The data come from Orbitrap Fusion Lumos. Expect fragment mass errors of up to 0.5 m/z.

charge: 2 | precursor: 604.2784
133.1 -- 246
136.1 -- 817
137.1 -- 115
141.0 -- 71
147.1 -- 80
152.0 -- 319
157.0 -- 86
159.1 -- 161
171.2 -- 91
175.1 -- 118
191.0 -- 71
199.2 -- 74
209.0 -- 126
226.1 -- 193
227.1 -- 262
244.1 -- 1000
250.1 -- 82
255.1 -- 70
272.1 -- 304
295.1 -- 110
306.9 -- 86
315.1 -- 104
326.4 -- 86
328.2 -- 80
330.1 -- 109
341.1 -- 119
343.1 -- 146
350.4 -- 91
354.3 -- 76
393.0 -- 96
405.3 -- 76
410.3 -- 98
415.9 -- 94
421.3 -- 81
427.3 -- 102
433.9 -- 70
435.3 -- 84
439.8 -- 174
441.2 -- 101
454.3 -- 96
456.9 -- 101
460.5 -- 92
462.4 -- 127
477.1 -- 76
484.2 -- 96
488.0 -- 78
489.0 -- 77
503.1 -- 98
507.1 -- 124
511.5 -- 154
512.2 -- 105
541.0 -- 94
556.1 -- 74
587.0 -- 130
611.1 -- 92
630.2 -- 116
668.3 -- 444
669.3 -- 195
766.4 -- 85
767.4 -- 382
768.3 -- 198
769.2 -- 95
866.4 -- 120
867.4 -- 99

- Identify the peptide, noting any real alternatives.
  - DQVVGGNVS[Phospho]PR	0.99

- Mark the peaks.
  244.1: b2
668.3: y7-H3PO4
767.4: y8-H3PO4
272.1: y2
227.1: b2-NH3
768.3: y8-H3PO4 M+1
669.3: y7-H3PO4 M+1
226.1: b2-H2O
343.1: b3
866.4: y9-H3PO4
341.1: y3-H3PO4
175.1: y1
315.1: a3
157.0: y1-H2O
766.4: y7
556.1: b6
433.9: y9-H3PO4++
255.1: y2-NH3